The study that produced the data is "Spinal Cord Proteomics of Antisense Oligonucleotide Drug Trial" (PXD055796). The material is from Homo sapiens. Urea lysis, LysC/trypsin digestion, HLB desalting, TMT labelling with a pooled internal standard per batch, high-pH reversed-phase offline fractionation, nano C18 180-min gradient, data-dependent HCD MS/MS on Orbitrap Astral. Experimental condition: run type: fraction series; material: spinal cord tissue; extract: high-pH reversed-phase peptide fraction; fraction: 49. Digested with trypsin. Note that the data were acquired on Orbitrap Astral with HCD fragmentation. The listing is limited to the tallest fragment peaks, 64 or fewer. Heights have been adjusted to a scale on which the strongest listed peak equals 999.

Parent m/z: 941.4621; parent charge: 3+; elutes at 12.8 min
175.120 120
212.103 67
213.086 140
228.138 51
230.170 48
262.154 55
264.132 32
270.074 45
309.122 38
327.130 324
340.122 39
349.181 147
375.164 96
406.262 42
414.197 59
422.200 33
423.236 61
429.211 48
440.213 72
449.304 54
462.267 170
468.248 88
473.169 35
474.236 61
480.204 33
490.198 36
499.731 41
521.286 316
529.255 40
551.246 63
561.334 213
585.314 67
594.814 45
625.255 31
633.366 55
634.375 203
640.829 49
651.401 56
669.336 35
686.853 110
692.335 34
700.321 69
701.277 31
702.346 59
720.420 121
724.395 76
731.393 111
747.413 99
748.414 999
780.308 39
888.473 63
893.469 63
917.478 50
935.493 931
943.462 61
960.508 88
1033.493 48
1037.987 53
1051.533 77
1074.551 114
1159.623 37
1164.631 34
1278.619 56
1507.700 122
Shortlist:
#1 [TMTpro]-TDLNPDNLQGGDDLDPNYVLSSR, confident, 99%
Elemental formula: C113[13C]7H189N31[15N]2O45 | Error: -1.6 ppm | Matched intensity: 73% | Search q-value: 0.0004 | Source protein: Creatine kinase B-type (CKB, P12277) | Species: Homo sapiens | Measured neutral mass: 2821.364 Da | Residues the ladder does not order: P5-D6, L8-Q9, G10-D12, D13-D15, P16-N17
Annotation:
  175.120 y_1+
  212.103 int(NP)
  213.086 int(PD)
  262.154 y_2+
  327.130 int(NPD)
  349.181 y_3+
  375.164 int(PNY)
  406.262 b_1+
  440.213 int(DLNP)
  462.267 y_4+
  468.248 y_8++
  474.236 int(PNYV)
  521.286 b_2+
  561.334 y_5+
  634.375 b_3+
  720.420 a_4+
  724.395 y_6+
  731.393 b_4-NH3+
  748.414 b_4+
  917.478 y_8-H2O+
  935.493 y_8+
  943.462 b_6-NH3+
  960.508 b_6+
  1033.493 y_9-NH3+
  1037.987 y_19++
  1074.551 b_7+
  1278.619 y_11+
  1507.700 y_14+